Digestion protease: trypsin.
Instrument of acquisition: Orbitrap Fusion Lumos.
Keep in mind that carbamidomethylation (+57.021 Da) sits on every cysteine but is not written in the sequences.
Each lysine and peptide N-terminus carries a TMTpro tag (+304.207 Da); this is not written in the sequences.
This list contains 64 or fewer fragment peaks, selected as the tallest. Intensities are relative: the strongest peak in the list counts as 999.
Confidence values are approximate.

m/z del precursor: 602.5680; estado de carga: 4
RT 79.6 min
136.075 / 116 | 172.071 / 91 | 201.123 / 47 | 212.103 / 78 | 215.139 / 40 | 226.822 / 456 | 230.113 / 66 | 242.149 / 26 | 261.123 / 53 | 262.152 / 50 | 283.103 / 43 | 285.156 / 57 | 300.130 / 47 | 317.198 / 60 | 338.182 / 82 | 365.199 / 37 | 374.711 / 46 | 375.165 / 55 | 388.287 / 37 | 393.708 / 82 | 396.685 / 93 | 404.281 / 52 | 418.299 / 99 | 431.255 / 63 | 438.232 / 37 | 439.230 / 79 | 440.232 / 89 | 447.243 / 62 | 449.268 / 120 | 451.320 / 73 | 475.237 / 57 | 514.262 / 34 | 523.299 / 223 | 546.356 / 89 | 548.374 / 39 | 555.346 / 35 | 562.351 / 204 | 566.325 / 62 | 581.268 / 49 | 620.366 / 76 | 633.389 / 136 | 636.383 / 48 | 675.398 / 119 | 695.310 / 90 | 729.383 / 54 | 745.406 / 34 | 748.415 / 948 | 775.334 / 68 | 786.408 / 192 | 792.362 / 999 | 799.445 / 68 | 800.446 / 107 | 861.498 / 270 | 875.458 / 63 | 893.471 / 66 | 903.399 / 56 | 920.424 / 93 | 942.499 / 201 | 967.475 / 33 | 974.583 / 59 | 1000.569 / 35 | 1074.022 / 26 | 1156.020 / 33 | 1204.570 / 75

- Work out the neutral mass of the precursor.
  M = (m/z − 1.00728) × 4 = 2406.243 Da.

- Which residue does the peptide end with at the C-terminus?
  Arginine [R].

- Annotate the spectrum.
  - 792.36: y6
- 748.42: b5
- 861.50: b6
- 562.35: b3
- 633.39: b4
- 449.27: b2
- 136.08: immonium Y
- 396.69: y6++
- 920.42: y7
- 172.07: int GN
- 695.31: y5
- 338.18: y2
- 212.10: int PN
- 1204.57: y10
- 775.33: y6-NH3
- 230.11: int TQ
- 431.26: b2-H2O
- 974.58: b7
- 285.16: int GNL
- 903.40: y7-NH3
- 581.27: y4
- 300.13: int QGN
- 201.12: int SL
- 215.14: int LT
- 242.15: int LQ

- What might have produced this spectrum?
  GSLADILTQGNLQPNNEYR
Confidence in the match: secure, 99%
Likely co-fragmented peptide: IQEMSIYIPPGPR/3 at m/z 602.34, with y5 523.30, b2 546.36, y6 636.38, b3 675.40, y7 799.45, b5 893.47